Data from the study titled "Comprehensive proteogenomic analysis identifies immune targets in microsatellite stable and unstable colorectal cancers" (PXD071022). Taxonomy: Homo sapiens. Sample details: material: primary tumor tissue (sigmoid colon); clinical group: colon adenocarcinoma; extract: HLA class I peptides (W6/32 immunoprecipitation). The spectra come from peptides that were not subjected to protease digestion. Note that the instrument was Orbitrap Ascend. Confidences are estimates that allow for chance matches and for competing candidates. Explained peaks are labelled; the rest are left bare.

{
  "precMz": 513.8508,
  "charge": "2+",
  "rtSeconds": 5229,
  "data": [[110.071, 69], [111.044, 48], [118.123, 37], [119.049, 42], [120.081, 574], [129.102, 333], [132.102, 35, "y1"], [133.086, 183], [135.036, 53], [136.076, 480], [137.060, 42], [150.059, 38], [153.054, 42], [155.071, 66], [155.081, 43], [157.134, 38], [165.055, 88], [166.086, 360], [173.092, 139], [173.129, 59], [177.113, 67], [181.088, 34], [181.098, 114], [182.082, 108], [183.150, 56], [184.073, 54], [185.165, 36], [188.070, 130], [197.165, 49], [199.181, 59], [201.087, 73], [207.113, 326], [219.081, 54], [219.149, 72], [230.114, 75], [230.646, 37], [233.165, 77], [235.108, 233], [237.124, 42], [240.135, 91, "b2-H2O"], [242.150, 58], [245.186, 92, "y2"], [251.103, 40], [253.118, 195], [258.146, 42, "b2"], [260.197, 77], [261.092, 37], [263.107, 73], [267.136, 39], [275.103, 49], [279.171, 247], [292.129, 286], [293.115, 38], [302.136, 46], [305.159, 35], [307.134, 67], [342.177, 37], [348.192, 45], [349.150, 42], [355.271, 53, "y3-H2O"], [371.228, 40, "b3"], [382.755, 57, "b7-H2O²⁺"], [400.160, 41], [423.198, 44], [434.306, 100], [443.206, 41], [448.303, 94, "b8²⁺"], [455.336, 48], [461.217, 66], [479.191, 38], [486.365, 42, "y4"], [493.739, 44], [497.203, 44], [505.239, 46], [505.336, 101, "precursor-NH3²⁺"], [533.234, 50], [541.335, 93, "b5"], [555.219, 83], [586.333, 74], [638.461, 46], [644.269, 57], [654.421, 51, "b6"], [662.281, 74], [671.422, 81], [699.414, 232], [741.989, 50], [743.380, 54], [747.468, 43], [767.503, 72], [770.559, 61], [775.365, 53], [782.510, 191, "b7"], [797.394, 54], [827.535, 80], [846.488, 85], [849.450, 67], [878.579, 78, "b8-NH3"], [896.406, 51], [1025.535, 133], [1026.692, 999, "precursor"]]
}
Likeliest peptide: KEIVAIKIL 90%
Chemical formula: C49H91N11O12; Monoisotopic mass: 1025.6849 Da; Share of listed intensity explained: 21%; Bonds covered: 6 of 8; Protein match: Homeodomain-interacting protein kinase 1 (HIPK1, Q86Z02); Position in protein: 213-221; Species: Homo sapiens; Residues the ladder does not order: K1-E2, V4-A5